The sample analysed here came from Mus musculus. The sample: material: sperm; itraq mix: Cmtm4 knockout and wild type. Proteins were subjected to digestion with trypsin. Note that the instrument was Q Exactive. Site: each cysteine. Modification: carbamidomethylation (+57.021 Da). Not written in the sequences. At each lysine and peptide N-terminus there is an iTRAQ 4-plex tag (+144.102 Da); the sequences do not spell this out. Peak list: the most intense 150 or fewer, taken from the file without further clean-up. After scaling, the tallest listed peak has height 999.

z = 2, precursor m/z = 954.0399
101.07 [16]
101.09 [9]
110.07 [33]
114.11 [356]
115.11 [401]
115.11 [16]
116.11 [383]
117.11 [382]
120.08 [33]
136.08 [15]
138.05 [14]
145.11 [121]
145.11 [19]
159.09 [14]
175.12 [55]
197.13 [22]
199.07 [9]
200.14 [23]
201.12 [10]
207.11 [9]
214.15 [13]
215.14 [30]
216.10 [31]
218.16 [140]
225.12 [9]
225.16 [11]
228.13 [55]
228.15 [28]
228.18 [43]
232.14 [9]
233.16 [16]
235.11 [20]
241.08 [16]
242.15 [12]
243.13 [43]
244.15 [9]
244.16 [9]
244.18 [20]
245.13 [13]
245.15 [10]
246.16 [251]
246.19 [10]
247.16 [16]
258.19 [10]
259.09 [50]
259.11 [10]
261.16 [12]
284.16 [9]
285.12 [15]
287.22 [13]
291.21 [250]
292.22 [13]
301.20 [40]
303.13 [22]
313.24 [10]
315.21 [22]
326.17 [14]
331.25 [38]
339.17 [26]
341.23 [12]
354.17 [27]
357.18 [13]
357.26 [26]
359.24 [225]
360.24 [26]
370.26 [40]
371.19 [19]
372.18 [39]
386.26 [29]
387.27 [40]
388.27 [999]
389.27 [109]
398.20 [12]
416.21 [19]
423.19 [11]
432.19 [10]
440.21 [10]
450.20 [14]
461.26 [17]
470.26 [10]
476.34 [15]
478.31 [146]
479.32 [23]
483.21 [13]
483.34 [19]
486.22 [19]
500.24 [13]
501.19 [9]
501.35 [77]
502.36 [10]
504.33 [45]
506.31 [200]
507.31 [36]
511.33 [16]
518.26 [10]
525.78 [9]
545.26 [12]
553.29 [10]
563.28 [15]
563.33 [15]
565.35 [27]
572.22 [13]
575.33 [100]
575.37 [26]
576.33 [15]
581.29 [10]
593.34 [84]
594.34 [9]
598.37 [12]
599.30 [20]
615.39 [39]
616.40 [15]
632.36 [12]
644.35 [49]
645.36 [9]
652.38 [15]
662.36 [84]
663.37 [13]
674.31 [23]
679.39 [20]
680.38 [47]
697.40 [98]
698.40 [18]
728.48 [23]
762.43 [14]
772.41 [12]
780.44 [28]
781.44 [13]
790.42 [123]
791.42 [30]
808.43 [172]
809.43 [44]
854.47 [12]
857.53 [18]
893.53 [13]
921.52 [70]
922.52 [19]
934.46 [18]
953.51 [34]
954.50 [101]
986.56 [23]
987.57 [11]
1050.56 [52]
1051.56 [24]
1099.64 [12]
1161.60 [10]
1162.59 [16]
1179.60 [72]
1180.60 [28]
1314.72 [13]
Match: TLFSSQIEELNLPK - secure, 99%
Mods: only the fixed ones
Molecular formula: C81[13C]6H143N19[15N]2O26
Calculated monoisotopic mass: 1906.0655 Da
Error: -0.1 ppm
Share of listed intensity explained: 82%
Bond coverage: 13 of 13
Protein match: Serine (or cysteine) peptidase inhibitor, clade A, member 3K (Serpina3k, A0A0R4J0I1)
Residues: 301-314
Neutral mass: 1906.065 Da
Order not shown by the fragments: none
Ion assignments: 291.21 = y1 | 388.27 = y2 | 501.35 = y3 | 615.39 = y4 | 728.48 = y5 | 857.53 = y6 | 986.56 = y7 | 1099.64 = y8 | 246.16 = b1 | 359.24 = b2 | 506.31 = b3 | 593.34 = b4 | 680.38 = b5 | 808.43 = b6 | 921.52 = b7 | 1050.56 = b8 | 1179.60 = b9 | 370.26 = y2-H2O | 483.34 = y3-H2O | 598.37 = y4-NH3 | 341.23 = b2-H2O | 575.33 = b4-H2O | 662.36 = b5-H2O | 790.42 = b6-H2O | 1161.60 = b9-H2O | 218.16 = a1 | 331.25 = a2 | 478.31 = a3 | 565.35 = a4 | 652.38 = a5 | 780.44 = a6 | 200.14 = int(LN-CO) | 207.11 = int(FS-CO) | 214.15 = int(QI-CO) | 215.14 = int(IE-CO) | 216.10 = int(SQ) | 225.12 = int(IE-H2O) | 228.13 = int(LN) | 233.16 = int(LF-CO) | 235.11 = int(FS) | 241.08 = int(EE-H2O) | 242.15 = int(QI) | 243.13 = int(IE) | 259.09 = int(EE) | 261.16 = int(LF) | 285.12 = int(SSQ-H2O) | 303.13 = int(SSQ) | 339.17 = int(ELN-H2O) | 354.17 = int(IEE-H2O) | 357.18 = int(ELN) | 371.19 = int(QIE) | 372.18 = int(IEE) | 416.21 = int(SSQI) | 450.20 = int(FSSQ) | 470.26 = int(ELNL) | 486.22 = int(EELN) | 500.24 = int(QIEE) | 101.07 = Q immonium | 120.08 = F immonium | 145.11 = tag ion | 114.11 = tag reporter | 115.11 = tag reporter | 115.11 = tag reporter | 116.11 = tag reporter | 117.11 = tag reporter | 247.16 = b1 iso1 | 292.22 = y1 iso1 | 360.24 = b2 iso1 | 389.27 = y2 iso1 | 479.32 = a3 iso1 | 502.36 = y3 iso1 | 507.31 = b3 iso1 | 576.33 = b4-H2O iso1 | 594.34 = b4 iso1 | 616.40 = y4 iso1 | 663.37 = b5-H2O iso1 | 781.44 = a6 iso1 | 791.42 = b6-H2O iso1 | 809.43 = b6 iso1 | 922.52 = b7 iso1 | 987.57 = y7 iso1 | 1051.56 = b8 iso1 | 1180.60 = b9 iso1